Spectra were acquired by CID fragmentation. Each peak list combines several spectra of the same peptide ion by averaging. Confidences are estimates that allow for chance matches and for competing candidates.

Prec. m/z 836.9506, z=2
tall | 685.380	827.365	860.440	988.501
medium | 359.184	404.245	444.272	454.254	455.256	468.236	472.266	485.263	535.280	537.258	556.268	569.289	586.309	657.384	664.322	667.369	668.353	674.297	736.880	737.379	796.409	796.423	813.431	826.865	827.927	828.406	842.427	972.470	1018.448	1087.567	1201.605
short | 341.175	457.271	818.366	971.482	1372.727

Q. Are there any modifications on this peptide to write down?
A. No, none to report.

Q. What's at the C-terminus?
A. K, that is, lysine.

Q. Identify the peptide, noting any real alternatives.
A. {"SITGLNVQPVEMVASK": "very strong"}

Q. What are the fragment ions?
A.
* 404.245 = y4
* 535.280 = y5
* 664.322 = y6
* 860.440 = y8
* 988.501 = y9
* 1087.567 = y10
* 1201.605 = y11
* 736.880 = y14²⁺
* 359.184 = b4
* 472.266 = b5
* 586.309 = b6
* 685.380 = b7
* 813.431 = b8
* 842.427 = y8-H2O
* 971.482 = y9-NH3
* 341.175 = b4-H2O
* 454.254 = b5-H2O
* 569.289 = b6-NH3
* 667.369 = b7-H2O
* 668.353 = b7-NH3
* 796.409 = b8-NH3
* 444.272 = a5
* 657.384 = a7
* 827.927 = precursor-H2O²⁺
* 455.256 = int(LNVQ)
* 556.268 = int(PVEMV)
* 737.379 = y14²⁺ M+1
* 972.470 = y9-NH3 M+1

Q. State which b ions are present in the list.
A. b4, b5, b6, b7 and b8.

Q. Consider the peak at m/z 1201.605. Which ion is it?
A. m/z 1201.605 represents y11, namely the last 11 residues (NVQPVEMVASK), charge 1+.

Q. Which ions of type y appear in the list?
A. y4, y5, y6, y8, y9, y10, y11 and y14.